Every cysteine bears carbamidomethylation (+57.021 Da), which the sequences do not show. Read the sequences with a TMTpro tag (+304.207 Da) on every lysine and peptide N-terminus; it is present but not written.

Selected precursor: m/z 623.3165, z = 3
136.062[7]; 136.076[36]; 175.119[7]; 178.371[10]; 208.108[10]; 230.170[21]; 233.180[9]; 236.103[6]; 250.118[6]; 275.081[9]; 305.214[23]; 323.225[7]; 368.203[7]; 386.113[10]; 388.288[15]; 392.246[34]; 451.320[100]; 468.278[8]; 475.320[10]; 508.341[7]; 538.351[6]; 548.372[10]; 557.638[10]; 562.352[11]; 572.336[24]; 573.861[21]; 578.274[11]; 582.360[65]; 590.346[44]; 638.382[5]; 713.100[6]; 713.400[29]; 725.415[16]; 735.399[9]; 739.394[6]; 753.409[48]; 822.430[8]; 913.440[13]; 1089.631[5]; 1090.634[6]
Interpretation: SPTYCNQMMK 0.99
PTMs: only the fixed ones
Elemental formula: C67[13C]14H132N16[15N]4O23S3
Mass error: -0.6 ppm
Bond coverage: 7 of 9
Order not fixed by the main ion series: P2-T3, N6-Q7
Peak annotations:
y1: 451.320
y2: 582.360
y3: 713.400
b1: 392.246
b3: 590.346
b4: 753.409
b5: 913.440
b3-H2O: 572.336
b4-H2O: 735.399
a3: 562.352
a4: 725.415
int(CN): 275.081
imm Y: 136.076
tag ion: 305.214

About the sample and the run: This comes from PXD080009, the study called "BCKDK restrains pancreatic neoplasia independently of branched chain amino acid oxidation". The analysed material came from Mus musculus. Sample details: material: pancreas tissue; extract: phosphopeptide enrichment (Fe-NTA). Cleaved with trypsin. MS instrument: Orbitrap Fusion Lumos | fragmentation: HCD.